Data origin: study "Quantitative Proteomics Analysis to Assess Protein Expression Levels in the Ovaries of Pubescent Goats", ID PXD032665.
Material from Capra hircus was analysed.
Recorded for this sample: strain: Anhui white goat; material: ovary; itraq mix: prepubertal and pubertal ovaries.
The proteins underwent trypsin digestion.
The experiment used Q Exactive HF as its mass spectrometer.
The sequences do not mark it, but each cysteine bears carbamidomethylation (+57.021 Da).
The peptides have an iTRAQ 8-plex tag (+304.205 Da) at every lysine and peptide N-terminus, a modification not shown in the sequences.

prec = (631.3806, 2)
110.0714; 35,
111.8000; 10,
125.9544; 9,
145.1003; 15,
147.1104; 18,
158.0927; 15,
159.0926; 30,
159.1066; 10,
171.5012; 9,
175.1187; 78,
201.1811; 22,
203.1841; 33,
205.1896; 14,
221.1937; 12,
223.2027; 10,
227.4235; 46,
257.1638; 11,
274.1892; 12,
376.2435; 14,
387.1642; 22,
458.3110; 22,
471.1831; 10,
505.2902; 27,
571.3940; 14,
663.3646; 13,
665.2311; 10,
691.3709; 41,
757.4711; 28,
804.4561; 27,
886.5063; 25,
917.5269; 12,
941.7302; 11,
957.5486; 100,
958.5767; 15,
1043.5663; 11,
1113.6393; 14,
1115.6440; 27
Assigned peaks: 175.1187: y1 +R; 274.1892: y2 +V; 458.3110: y4 +LA; 571.3940: y5 +L; 757.4711: y6 +W; 886.5063: y7 +E; 376.2435: b1 +A; 505.2902: b2 +E; 691.3709: b3 +W; 804.4561: b4 +L; 917.5269: b5 +L; 158.0927: y1-NH3; 257.1638: y2-NH3; 663.3646: a3; 159.0926: imm W
Match: AEWLLAVR
Conf.: 0.99
Also possible: nothing close
Calculated mass: 1260.7497 Da | Precursor error: -2.4 ppm | Intensity explained: 44% | Measured neutral mass: 1260.747 Da | Order taken from the database: none